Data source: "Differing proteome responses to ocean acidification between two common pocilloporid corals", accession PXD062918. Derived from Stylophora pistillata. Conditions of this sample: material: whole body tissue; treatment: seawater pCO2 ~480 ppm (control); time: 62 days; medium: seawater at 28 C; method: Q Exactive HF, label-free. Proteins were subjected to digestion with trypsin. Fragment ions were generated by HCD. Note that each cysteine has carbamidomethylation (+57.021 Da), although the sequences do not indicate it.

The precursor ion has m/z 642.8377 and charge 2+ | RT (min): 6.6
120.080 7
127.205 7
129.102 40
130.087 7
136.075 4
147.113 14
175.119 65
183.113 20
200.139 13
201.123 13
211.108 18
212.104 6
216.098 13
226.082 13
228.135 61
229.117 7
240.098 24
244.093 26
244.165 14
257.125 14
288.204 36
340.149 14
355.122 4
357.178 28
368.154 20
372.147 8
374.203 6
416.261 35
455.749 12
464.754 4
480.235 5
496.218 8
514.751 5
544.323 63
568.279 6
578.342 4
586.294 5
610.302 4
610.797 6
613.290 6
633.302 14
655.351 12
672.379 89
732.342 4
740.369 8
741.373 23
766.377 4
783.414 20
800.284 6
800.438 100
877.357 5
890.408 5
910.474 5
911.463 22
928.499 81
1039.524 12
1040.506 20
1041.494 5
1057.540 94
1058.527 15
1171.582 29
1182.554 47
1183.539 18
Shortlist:
1) INEQQQQQLR [99%]
PTMs: none; Theoretical neutral mass: 1283.6582 Da; Bond coverage: 9 of 9; Observed mass: 1283.661 Da; Order not fixed by the main ion series: none
Peaks accounted for: 800.438 -> y6, 1057.540 -> y8, 672.379 -> y5, 928.499 -> y7, 175.119 -> y1, 544.323 -> y4, 228.135 -> b2, 288.204 -> y2, 416.261 -> y3, 1171.582 -> y9, 357.178 -> b3, 244.093 -> NE internal, 911.463 -> y7-NH3, 783.414 -> y6-NH3, 1040.506 -> y8-NH3, 211.108 -> b2-NH3, 257.125 -> QQ internal, 340.149 -> b3-NH3, 216.098 -> NE-CO internal, 226.082 -> NE-H2O internal, 200.139 -> a2, 1039.524 -> y8-H2O, 655.351 -> y5-NH3, 613.290 -> b5, 586.294 -> y9^2, 464.754 -> y7^2